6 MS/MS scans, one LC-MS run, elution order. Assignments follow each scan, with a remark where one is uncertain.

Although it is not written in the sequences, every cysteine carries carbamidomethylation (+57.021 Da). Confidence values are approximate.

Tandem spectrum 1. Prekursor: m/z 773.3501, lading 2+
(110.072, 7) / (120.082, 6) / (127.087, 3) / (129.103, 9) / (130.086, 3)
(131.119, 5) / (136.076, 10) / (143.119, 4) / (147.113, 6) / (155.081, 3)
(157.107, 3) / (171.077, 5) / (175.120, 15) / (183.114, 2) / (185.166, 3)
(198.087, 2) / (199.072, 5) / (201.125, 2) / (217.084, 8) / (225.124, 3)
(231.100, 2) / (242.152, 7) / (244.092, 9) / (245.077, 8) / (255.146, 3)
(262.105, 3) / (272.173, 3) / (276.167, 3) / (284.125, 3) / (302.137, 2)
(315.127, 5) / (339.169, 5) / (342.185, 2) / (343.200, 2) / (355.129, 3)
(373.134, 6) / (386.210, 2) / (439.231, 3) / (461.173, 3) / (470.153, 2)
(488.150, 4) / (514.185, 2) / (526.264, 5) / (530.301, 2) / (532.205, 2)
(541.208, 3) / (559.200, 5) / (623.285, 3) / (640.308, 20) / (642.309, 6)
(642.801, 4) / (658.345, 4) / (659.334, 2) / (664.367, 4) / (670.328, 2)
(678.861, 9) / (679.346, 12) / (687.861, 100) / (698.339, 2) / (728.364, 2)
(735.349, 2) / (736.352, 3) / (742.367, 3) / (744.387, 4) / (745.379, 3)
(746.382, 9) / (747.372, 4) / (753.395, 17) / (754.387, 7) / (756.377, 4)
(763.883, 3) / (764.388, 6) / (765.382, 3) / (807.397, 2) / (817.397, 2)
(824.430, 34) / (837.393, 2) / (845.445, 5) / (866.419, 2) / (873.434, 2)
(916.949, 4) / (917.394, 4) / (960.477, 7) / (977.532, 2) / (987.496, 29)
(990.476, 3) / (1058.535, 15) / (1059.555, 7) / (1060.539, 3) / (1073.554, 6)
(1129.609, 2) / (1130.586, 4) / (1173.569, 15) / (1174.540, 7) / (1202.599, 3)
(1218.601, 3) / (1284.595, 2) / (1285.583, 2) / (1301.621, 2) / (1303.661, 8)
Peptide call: N[+0.9840]EQDAYAINSYTR 98%
Organism: Homo sapiens | Measured neutral mass: 1544.686 Da
Explained peaks: 136.076 (immonium Y), 175.120 (y(1)), 217.084 (a(2)), 245.077 (b(2)), 276.167 (y(2)), 355.129 (b(3)-H2O), 373.134 (b(3)), 439.231 (y(3)), 470.153 (b(4)-H2O), 526.264 (y(4)), 559.200 (b(5)), 623.285 (y(5)-NH3), 640.308 (y(5)), 642.309 (y(11)-H2O++), 642.801 (y(11)-NH3++), 753.395 (y(6)), 807.397 (y(7)-NH3), 824.430 (y(7)), 987.496 (y(8)), 1058.535 (y(9)), 1173.569 (y(10)), 1284.595 (y(11)-NH3), 1301.621 (y(11))

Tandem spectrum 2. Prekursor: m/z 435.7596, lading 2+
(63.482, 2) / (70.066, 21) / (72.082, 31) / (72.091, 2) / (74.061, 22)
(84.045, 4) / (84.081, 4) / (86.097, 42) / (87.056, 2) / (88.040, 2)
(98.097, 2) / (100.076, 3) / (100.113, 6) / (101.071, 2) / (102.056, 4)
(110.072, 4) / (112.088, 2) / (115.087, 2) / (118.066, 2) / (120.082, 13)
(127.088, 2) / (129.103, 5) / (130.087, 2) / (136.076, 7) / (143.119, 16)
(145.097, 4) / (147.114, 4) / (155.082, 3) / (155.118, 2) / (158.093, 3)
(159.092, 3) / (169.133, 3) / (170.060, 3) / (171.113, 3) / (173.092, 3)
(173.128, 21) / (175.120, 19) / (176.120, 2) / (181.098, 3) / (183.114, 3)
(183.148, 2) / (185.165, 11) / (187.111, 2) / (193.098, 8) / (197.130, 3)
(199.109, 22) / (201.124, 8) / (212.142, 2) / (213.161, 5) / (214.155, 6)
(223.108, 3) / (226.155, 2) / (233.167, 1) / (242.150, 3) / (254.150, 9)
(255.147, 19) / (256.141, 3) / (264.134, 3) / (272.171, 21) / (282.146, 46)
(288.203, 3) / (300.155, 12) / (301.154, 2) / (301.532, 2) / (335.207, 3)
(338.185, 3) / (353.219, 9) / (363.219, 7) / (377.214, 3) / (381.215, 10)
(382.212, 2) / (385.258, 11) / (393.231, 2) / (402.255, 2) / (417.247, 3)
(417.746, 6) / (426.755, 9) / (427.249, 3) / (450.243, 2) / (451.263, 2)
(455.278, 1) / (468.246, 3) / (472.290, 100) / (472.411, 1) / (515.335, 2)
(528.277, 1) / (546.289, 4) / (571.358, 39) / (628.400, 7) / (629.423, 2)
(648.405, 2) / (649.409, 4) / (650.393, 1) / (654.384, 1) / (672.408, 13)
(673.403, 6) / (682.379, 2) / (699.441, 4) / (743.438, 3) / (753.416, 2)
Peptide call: unassigned
Measured neutral mass: 869.505 Da

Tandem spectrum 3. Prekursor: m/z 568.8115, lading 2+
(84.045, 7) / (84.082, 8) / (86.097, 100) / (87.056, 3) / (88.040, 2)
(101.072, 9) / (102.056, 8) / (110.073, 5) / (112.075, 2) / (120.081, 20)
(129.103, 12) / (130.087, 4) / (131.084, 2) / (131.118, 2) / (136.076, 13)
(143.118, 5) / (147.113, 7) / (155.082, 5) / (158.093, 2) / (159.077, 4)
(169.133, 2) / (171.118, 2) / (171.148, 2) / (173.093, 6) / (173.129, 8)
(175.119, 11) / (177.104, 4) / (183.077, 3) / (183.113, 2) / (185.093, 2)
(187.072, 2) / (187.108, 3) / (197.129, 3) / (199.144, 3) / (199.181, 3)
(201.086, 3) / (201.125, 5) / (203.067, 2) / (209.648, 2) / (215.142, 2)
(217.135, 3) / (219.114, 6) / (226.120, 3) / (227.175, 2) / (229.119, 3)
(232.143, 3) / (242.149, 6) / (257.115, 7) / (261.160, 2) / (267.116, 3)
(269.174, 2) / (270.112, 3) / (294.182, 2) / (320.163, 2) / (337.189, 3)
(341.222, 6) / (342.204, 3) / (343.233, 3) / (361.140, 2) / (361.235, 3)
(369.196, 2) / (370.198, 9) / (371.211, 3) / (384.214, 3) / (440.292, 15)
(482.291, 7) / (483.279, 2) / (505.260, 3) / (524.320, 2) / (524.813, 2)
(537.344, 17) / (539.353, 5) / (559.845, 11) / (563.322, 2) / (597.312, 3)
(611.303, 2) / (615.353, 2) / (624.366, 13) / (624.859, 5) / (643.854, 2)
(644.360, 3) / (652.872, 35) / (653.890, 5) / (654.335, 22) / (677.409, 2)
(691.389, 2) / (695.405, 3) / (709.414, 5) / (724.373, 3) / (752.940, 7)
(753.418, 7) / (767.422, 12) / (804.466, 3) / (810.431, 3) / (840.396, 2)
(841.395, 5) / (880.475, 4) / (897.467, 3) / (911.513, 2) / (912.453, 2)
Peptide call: [+27.9949]-DLLIGDIHGR 80%
Measured neutral mass: 1135.608 Da
Explained peaks: 86.097 (immonium L/I), 88.040 (immonium D), 110.073 (immonium H), 158.093 (y(1)-NH3), 175.119 (y(1)), 229.119 (a(2)), 232.143 (y(2)), 257.115 (b(2)), 342.204 (a(3)), 369.196 (y(3)), 370.198 (b(3)), 384.214 (y(7)++), 482.291 (y(4)), 483.279 (b(4)), 597.312 (y(5)), 654.335 (y(6)), 767.422 (y(7))

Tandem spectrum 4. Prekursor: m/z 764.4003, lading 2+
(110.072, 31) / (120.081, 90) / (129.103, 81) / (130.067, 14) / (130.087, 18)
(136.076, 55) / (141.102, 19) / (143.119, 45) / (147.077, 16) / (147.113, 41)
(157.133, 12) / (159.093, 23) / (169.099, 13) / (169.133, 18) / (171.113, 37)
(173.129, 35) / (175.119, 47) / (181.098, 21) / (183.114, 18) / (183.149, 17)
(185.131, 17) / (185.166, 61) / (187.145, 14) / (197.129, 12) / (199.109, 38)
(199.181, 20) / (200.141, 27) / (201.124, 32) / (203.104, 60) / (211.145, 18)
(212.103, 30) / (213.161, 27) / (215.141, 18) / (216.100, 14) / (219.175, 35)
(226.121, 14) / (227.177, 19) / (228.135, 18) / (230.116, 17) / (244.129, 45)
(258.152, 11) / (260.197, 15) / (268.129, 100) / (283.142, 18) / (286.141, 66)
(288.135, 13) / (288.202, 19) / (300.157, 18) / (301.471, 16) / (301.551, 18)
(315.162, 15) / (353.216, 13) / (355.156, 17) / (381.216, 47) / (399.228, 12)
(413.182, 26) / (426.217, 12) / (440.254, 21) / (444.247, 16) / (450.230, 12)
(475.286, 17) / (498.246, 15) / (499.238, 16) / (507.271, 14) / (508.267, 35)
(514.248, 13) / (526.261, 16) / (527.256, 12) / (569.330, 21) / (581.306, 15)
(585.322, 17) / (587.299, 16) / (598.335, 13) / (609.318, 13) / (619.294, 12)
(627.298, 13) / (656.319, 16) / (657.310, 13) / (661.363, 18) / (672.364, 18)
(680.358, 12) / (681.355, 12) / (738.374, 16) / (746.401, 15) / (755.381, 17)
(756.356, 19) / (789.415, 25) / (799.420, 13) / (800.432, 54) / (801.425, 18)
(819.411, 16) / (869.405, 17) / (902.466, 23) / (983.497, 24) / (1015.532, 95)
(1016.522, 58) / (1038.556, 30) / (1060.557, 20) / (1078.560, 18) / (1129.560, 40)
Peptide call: [+27.9949]-GISLNPEQWSQLK 85%
Organism: Homo sapiens | Measured neutral mass: 1526.786 Da
Explained peaks: 129.103 (y(1)-H2O), 130.087 (y(1)-NH3), 147.113 (y(1)), 159.093 (immonium W), 171.113 (a(2)), 181.098 (b(2)-H2O), 199.109 (b(2)), 260.197 (y(2)), 268.129 (b(3)-H2O), 286.141 (b(3)), 381.216 (b(4)-H2O), 399.228 (b(4)), 475.286 (y(4)), 508.267 (y(8)++), 661.363 (y(5)), 755.381 (precursor-H2O++), 789.415 (y(6)), 1015.532 (y(8)), 1129.560 (y(9))

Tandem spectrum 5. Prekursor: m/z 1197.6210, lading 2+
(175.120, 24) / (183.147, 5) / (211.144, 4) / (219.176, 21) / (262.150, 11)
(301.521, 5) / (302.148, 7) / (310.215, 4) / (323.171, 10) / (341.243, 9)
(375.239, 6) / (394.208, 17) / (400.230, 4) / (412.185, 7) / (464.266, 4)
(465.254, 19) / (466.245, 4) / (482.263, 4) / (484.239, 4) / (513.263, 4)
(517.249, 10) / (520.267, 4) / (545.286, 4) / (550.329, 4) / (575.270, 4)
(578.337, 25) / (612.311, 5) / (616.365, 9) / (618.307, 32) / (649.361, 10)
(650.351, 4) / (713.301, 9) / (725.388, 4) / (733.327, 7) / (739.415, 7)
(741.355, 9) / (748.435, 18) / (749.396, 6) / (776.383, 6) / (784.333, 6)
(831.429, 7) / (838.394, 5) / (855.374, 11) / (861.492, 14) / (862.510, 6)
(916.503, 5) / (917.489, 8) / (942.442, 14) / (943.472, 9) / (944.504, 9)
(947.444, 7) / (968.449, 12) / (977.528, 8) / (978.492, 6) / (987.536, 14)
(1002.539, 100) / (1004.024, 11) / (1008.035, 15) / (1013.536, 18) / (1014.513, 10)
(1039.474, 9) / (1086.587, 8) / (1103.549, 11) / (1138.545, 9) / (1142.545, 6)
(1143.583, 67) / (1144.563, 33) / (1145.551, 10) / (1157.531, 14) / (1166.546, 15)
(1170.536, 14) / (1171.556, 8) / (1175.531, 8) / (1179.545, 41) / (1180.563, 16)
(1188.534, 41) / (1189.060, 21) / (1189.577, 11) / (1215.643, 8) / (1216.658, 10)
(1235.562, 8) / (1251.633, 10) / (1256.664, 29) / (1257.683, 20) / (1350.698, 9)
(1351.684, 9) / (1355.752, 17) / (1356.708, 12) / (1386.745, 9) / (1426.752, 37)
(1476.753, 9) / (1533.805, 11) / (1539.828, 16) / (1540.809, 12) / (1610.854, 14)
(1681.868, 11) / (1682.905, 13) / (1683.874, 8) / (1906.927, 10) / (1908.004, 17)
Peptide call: N[+0.9840]SGMPPGAAAIAVLPVTLDTPMNR 98%
Organism: Homo sapiens | Measured neutral mass: 2393.227 Da
Explained peaks: 175.120 (y(1)), 323.171 (internal PPGA), 394.208 (internal PPGAA), 517.249 (y(4)), 618.307 (y(5)), 713.301 (b(8)), 733.327 (y(6)), 784.333 (b(9)), 855.374 (b(10)), 947.444 (y(8)), 968.449 (b(11)), 1002.539 (y(20)++), 1039.474 (b(12)), 1138.545 (b(13)), 1143.583 (y(10)), 1251.633 (b(14)), 1256.664 (y(11)), 1355.752 (y(12)), 1426.752 (y(13)), 1539.828 (y(14))

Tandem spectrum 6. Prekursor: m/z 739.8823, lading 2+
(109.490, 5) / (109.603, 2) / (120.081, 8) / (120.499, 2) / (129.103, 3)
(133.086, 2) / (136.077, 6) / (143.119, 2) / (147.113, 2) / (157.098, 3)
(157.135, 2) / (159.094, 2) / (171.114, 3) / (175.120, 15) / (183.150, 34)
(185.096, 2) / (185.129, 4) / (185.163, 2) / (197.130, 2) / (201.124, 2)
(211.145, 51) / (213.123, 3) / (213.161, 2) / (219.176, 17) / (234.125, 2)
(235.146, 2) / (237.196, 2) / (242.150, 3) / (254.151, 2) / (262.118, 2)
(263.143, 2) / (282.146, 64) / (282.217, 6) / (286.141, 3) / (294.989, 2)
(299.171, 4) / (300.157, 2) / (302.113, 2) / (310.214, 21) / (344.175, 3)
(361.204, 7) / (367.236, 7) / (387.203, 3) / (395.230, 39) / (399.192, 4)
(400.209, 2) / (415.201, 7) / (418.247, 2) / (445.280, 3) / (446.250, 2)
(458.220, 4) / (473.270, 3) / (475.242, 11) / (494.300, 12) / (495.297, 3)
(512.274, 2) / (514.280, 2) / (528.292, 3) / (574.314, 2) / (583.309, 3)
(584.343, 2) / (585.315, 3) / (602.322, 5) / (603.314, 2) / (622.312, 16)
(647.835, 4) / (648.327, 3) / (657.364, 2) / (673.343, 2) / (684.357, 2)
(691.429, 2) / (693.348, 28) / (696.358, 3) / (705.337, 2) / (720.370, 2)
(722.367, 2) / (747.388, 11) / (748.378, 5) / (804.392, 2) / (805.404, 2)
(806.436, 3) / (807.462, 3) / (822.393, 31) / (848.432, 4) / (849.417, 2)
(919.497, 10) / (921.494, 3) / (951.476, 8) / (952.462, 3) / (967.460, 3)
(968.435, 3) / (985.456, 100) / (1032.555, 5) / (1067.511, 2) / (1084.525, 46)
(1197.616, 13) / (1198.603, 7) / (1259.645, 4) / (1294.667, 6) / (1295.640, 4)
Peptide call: [+27.9949]-GVPLVYEAFNWR 90%
Organism: Homo sapiens | Measured neutral mass: 1477.750 Da
Explained peaks: 120.081 (immonium F), 136.077 (immonium Y), 157.098 (a(2)), 159.094 (immonium W), 175.120 (y(1)), 183.150 (internal PL-CO), 197.130 (internal VP), 211.145 (internal PL), 213.161 (internal LV), 234.125 (internal FN-CO), 254.151 (a(3)), 262.118 (internal FN), 282.146 (b(3)), 310.214 (internal VPL), 344.175 (y(2)-NH3), 361.204 (y(2)), 367.236 (a(4)), 395.230 (b(4)), 458.220 (y(3)-NH3), 475.242 (y(3)), 494.300 (b(5)), 602.322 (internal PLVYE), 622.312 (y(4)), 647.835 (y(10)++), 657.364 (b(6)), 693.348 (y(5)), 822.393 (y(6)), 968.435 (y(7)-NH3), 985.456 (y(7)), 1084.525 (y(8)), 1197.616 (y(9)), 1294.667 (y(10))

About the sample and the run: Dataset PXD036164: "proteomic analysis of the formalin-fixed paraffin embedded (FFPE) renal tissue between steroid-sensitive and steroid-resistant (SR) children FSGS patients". Source species: Homo sapiens. Sample conditions: material: kidney biopsy, formalin-fixed paraffin-embedded; clinical group: focal segmental glomerulosclerosis (children). Cleaved with trypsin. Instrument used: Q Exactive HF. Fragmentation used: HCD.